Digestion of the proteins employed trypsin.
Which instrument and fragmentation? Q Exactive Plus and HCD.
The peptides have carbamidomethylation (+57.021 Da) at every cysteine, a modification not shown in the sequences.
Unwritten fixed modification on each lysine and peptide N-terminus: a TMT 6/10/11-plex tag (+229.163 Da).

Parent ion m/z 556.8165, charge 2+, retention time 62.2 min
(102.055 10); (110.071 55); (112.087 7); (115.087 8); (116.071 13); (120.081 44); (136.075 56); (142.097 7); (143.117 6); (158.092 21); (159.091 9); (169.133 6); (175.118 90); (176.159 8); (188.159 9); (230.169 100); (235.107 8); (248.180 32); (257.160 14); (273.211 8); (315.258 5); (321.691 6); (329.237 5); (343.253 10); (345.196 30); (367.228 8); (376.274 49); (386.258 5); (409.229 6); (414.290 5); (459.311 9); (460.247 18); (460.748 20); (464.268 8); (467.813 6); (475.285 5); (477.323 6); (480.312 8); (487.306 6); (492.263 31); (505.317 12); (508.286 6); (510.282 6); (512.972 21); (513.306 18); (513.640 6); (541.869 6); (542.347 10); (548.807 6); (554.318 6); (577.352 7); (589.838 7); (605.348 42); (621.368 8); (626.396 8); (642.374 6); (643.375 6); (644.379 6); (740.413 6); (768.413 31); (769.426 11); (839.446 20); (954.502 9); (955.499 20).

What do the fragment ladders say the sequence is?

Neutral mass 1111.618 Da (precursor m/z 556.8165, 2+).

y series | from C-terminus | start H2O + H+ (19.018):
y1 175.118: +156.100 = R
y ion 508.286: +333.168 = a stretch of undetermined residues
y ion 621.368: +113.082 = L/I
Step from the final y ion to the whole peptide (MH+): 491.26 = tentatively D + F, or M + M, after taking off the terminal +229.16, order unknown

Beginning at a proton (1.007), read the b ions from the N-terminus:
b1 345.196: +344.189 = D with the terminal +229.16
b2 492.263: +147.067 = F
b3 605.348: +113.085 = L/I
b4 768.413: +163.065 = Y
b5 839.446: +71.033 = A
From the last b ion up to MH+ less water: 255.17 = tentatively R + V, order unknown

Joining the ladders at b 839.446 and y 175.118: 99.07 = V

The matching sequence is DFIYAVR, which has a calculated mass of 1111.623 Da. The ladders do not distinguish L from I.

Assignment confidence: 99%
Annotated peaks: 175.12 y1; 508.29 y4; 621.37 y5; 345.20 b1; 492.26 b2; 605.35 b3; 768.41 b4; 839.45 b5; 158.09 y1-NH3; 257.16 y2-NH3; 464.27 a2; 577.35 a3; 740.41 a4; 112.09 immonium R-NH3; 120.08 immonium F; 136.08 immonium Y; 230.17 cleaved tag